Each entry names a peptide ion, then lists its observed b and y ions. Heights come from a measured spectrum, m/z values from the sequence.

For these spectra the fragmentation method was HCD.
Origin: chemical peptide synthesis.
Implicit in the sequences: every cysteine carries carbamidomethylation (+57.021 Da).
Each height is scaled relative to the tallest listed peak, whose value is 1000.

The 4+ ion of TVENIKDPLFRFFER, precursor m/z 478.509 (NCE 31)
175.119[40] = y1
201.123[150] = b2
330.166[40] = b3
371.206[80] = y8+++
451.230[100] = y3
452.247[20] = y10+++
507.780[90] = y7++
527.956[60] = y12+++
556.306[1000] = y8++
598.298[10] = y4
613.819[180] = y9++
677.867[30] = y10++
734.409[10] = y11++
791.430[40] = y12++

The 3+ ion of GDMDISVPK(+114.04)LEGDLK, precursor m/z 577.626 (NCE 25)
147.113[20] = y1
173.056[50] = b2
260.197[100] = y2
304.096[20] = b3
419.123[80] = b4
432.245[40] = y4
458.759[30] = y7++
507.285[1000] = y8++
532.207[50] = b5
556.819[90] = y9++
561.288[60] = y5
600.335[100] = y10++
619.239[20] = b6
656.877[110] = y11++
674.372[70] = y6
714.391[120] = y12++
718.308[20] = b7
779.911[80] = y13++
916.510[20] = y7
1013.563[240] = y8
1112.631[20] = y9
1199.663[20] = y10

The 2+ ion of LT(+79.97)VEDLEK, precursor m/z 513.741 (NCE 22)
147.113[130] = y1
276.155[50] = y2
295.105[400] = b2
366.692[20] = y6++
389.239[170] = y3
504.266[150] = y4
523.216[20] = b4
633.309[600] = y5
638.243[60] = b5
732.377[1000] = y6
913.391[390] = y7

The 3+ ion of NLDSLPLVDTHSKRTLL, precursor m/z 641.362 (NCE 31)
228.134[230] = b2
343.161[60] = b3
430.193[50] = b4
478.288[50] = y8++
502.335[20] = y4
535.801[30] = y9++
585.336[70] = y10++
641.878[60] = y11++
690.404[1000] = y12++
717.462[40] = y6
746.946[90] = y13++
790.462[220] = y14++
847.975[560] = y15++
854.521[30] = y7
904.517[20] = y16++
955.568[50] = y8
1070.595[70] = y9
1169.664[30] = y10
1282.748[10] = y11
1379.801[40] = y12

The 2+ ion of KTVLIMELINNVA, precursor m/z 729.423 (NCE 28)
189.123[140] = y2
230.150[40] = b2
303.166[50] = y3
329.218[90] = b3
408.238[20] = b7++
417.209[80] = y4
442.302[220] = b4
464.780[110] = b8++
521.322[140] = b9++
530.293[30] = y5
555.386[650] = b5
578.344[210] = b10++
635.365[1000] = b11++
684.900[620] = b12++
686.427[210] = b6
772.420[20] = y7
815.470[290] = b7
903.460[40] = y8
928.554[500] = b8
1016.544[10] = y9
1041.638[550] = b9
1155.681[220] = b10
1269.724[270] = b11

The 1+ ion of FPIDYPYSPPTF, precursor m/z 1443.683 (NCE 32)
245.128[60] = b2
267.134[50] = y2
358.213[20] = b3
364.187[170] = y3
461.239[1000] = y4
473.239[150] = b4
548.271[70] = y5
636.303[100] = b5
733.356[20] = b6
808.388[70] = y7
983.451[30] = b8

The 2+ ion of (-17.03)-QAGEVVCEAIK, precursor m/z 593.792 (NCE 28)
147.113[190] = y1
183.076[50] = b2
240.098[20] = b3
260.197[80] = y2
331.234[70] = y3
360.191[20] = y6++
369.140[610] = b4
409.726[30] = y7++
460.277[80] = y4
468.209[280] = b5
567.277[100] = b6
620.307[670] = y5
719.376[1000] = y6
818.444[550] = y7
856.351[10] = b8
1004.508[10] = y9

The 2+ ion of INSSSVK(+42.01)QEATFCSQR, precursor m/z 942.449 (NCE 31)
175.119[50] = y1
228.134[230] = b2
390.210[90] = y3
550.240[330] = y4
697.309[200] = y5
798.356[410] = y6
869.393[540] = y7
998.436[650] = y8
1126.495[800] = y9
1296.600[1000] = y10
1395.669[220] = y11
1482.701[240] = y12
1569.733[70] = y13
1656.765[70] = y14

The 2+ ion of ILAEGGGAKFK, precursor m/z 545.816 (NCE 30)
147.113[50] = y1
227.175[420] = b2
298.213[90] = b3
332.692[10] = y7++
397.214[30] = y8++
422.276[20] = y3
427.255[20] = b4
432.732[180] = y9++
489.274[230] = y10++
550.335[10] = y5
607.356[40] = y6
664.378[290] = y7
793.420[250] = y8
864.457[1000] = y9
977.541[160] = y10

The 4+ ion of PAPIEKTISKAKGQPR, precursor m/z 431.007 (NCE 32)
169.097[390] = b2
175.119[110] = y1
266.150[60] = b3
272.172[120] = y2
293.177[50] = y5++
328.696[70] = y6++
362.552[40] = y10+++
379.234[70] = b4
392.743[90] = y7++
400.230[20] = y3
405.251[40] = y11+++
436.259[410] = y8++
448.265[30] = y12+++
457.252[340] = y4
485.960[90] = y13+++
492.801[210] = y9++
508.277[50] = b5
518.310[1000] = y14+++
541.990[210] = y15+++
543.325[370] = y10++
585.347[180] = y5
607.372[160] = y11++
636.372[40] = b6
656.384[210] = y6
671.894[310] = y12++
728.436[160] = y13++
776.962[20] = y14++
784.479[30] = y7
871.511[80] = y8
984.595[20] = y9
1085.643[20] = y10

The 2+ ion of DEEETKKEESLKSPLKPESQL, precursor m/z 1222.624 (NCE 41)
245.077[750] = b2
260.160[110] = y2
347.193[230] = y3
374.119[560] = b3
503.162[220] = b4
573.288[1000] = y5
604.210[130] = b5
701.383[350] = y6
723.852[30] = b12++
860.400[160] = b7
911.520[180] = y8
989.442[160] = b8
998.552[70] = y9
1118.485[60] = b9
1205.517[50] = b10
1318.601[40] = b11